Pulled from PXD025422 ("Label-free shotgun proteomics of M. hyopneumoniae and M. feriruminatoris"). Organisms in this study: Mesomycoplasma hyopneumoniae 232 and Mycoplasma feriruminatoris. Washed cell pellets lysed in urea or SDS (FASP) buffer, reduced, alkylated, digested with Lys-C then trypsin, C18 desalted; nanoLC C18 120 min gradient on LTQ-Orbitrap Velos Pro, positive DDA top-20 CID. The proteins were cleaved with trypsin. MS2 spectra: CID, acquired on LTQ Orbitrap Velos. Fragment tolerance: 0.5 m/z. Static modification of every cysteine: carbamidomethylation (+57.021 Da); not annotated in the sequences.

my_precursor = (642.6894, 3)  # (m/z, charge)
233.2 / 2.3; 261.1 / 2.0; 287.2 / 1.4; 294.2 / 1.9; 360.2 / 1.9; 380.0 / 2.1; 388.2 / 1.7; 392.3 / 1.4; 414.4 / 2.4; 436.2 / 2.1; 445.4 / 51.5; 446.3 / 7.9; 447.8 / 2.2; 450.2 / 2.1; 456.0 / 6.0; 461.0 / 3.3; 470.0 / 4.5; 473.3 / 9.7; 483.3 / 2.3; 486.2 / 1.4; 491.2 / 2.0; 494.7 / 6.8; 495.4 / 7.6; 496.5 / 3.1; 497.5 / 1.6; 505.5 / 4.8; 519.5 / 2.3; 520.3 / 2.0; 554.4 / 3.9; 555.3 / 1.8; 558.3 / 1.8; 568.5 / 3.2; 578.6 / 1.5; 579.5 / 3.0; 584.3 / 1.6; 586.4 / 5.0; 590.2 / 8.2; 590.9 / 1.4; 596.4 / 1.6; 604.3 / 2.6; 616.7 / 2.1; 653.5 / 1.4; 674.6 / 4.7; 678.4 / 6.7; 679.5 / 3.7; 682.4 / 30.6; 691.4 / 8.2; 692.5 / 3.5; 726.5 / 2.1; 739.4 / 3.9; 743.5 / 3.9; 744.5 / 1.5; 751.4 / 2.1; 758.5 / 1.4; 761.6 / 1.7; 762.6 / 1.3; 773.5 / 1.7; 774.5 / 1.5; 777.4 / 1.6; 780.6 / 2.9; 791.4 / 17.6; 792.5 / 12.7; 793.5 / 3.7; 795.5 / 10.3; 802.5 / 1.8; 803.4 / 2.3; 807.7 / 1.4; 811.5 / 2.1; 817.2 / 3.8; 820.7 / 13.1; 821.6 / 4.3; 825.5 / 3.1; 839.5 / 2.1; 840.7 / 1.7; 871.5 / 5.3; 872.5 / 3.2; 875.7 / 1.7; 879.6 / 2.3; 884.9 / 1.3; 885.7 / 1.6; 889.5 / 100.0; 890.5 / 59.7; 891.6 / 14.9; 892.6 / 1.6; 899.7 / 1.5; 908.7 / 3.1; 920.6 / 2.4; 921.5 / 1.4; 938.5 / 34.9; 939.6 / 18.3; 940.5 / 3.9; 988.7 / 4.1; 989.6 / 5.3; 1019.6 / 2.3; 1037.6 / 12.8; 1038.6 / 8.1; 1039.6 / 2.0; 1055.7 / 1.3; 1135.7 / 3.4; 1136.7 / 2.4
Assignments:
mz,ion
554.4,y4
691.4,y5 +H
792.5,y6 +T
889.5,y7 +P
445.4,y7 2+
988.7,y8 +V
1135.7,y9 +F
820.7,y13 2+
590.2,y14 3+ +K
678.4,b6
791.4,b7 +L
938.5,b8 +F
470.0,b8 2+
1037.6,b9 +V
519.5,b9 2+
871.5,y7-H2O
1019.6,b9-H2O
555.3,y4 13C
679.5,b6 13C
692.5,y5 13C
793.5,y6 13C
939.6,b8 13C
1038.6,b9 13C
1136.7,y9 13C
Rank 1: GTKYEVLFVPTHFIFK
Est. probability: 0.99
Modifications: none; Molecular formula: C96H140N20O22; Calculated mass: 1925.0451 Da; Precursor error: +0.7 ppm; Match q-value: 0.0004; From protein: Thioredoxin domain-containing protein (mhp009, Q602E1); Organism: Mesomycoplasma hyopneumoniae; Neutral mass: 1925.046 Da; Residues whose order the peaks leave open: G1-T2, Y4-V6, F13-K16